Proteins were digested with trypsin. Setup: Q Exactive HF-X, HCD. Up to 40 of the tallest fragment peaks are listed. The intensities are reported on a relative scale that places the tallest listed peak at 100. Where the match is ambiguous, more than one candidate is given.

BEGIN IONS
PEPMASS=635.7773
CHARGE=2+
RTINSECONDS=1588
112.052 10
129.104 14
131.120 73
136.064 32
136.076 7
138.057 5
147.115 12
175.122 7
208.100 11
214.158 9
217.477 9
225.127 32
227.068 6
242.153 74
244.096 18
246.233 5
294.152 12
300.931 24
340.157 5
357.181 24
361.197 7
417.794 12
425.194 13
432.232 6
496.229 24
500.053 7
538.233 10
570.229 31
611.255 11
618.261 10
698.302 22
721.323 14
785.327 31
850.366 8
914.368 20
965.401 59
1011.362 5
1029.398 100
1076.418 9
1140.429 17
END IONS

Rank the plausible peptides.
LQDESSDAMM(ox)K, probability 95%

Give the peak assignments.
129.104	y1-H2O
147.115	y1
214.158	a2
225.127	b2-NH3
242.153	b2
244.096	int QD
294.152	y2
340.157	b3-NH3
357.181	b3
361.197	y3-CH4SO
425.194	y3
432.232	y4-CH4SO
496.229	y4
570.229	y10-H2O++
611.255	y5
721.323	y7-CH4SO
785.327	y7
850.366	y8-CH4SO
914.368	y8
965.401	y9-CH4SO
1029.398	y9
1140.429	y10-NH3

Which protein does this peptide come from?
LXG domain-containing protein (RAK27_02910, A0AAW9JZ42, Carnobacterium maltaromaticum), residues 123 to 133.